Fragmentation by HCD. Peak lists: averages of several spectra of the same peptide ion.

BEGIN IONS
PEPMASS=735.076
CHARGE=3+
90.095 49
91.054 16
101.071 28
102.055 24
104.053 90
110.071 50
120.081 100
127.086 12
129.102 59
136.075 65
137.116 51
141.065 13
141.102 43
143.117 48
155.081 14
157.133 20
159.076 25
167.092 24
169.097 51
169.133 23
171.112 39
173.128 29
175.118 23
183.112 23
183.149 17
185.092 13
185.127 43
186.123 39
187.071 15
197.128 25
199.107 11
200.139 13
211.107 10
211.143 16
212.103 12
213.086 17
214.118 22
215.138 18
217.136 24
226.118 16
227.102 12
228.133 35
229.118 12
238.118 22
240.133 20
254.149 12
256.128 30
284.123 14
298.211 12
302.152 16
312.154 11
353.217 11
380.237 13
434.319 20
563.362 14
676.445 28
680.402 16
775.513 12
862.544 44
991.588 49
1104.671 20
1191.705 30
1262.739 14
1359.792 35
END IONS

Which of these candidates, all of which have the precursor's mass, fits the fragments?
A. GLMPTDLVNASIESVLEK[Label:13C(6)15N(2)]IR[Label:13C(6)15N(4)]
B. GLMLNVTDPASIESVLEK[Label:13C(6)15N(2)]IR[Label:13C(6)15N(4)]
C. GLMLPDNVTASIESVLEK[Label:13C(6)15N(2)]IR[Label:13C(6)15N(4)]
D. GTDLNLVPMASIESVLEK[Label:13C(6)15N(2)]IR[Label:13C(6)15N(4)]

B

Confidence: 0.99
Peak labels:
immonium M	104.05
y(8)	991.59
a(2)	143.12
y(7)	862.54
y(1)	185.13
b(2)	171.11
y(12)	1359.79
internal-PAS	256.13
y(10)	1191.71
y(5)	676.45
immonium E	102.06
internal-PAS-H2O	238.12
y(3)	434.32
y(9)	1104.67
b(3)	302.15
y(12)²⁺	680.40
internal-DPA	284.12
y(11)	1262.74
y(4)	563.36
y(6)	775.51
y(2)	298.21